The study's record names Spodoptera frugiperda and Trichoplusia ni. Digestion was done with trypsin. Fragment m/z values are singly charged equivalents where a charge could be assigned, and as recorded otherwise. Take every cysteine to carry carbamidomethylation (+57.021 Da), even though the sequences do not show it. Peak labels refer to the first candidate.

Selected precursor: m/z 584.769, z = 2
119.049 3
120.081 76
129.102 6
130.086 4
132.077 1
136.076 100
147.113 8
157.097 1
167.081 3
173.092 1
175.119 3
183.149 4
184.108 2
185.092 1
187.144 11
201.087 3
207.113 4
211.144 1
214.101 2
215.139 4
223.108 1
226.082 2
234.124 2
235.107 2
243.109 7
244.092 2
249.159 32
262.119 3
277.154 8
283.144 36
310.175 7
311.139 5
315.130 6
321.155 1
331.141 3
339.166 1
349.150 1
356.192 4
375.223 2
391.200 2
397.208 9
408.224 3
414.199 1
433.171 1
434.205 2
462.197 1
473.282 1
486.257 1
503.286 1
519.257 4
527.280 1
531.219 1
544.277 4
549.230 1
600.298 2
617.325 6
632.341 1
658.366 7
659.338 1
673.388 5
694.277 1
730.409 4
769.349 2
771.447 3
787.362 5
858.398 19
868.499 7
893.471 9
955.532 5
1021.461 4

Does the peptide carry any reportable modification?
No, nothing to report.

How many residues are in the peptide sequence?
Peptide length = 9 residues.

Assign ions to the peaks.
[(120.08, "imm F"), (129.10, "y(1)-H2O"), (130.09, "y(1)-NH3"), (136.08, "imm Y"), (147.11, "y(1)"), (173.09, "int(AE-CO)"), (201.09, "int(AE)"), (207.11, "int(YA-CO)"), (226.08, "int(EN-H2O)"), (234.12, "int(NF-CO)"), (235.11, "int(YA)"), (244.09, "int(EN)"), (262.12, "int(NF)"), (283.14, "a(2)"), (310.18, "y(2)"), (311.14, "b(2)"), (315.13, "int(AEN)"), (331.14, "int(NFS-H2O)"), (349.15, "int(NFS)"), (397.21, "y(3)"), (462.20, "int(AENF)"), (544.28, "y(4)"), (769.35, "y(6)-H2O"), (787.36, "y(6)"), (858.40, "y(7)"), (1021.46, "y(8)")]

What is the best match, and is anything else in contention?
#1 FYAENFSYK (confidence 0.99)

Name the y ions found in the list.
y1, y2, y3, y4, y6, y7 and y8.

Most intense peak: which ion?
m/z 136.076 corresponds to imm Y, i.e. the immonium ion of tyrosine.

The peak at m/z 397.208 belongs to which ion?
The signal at m/z 397.208 corresponds to y(3), namely the last 3 residues (SYK), charge 1+.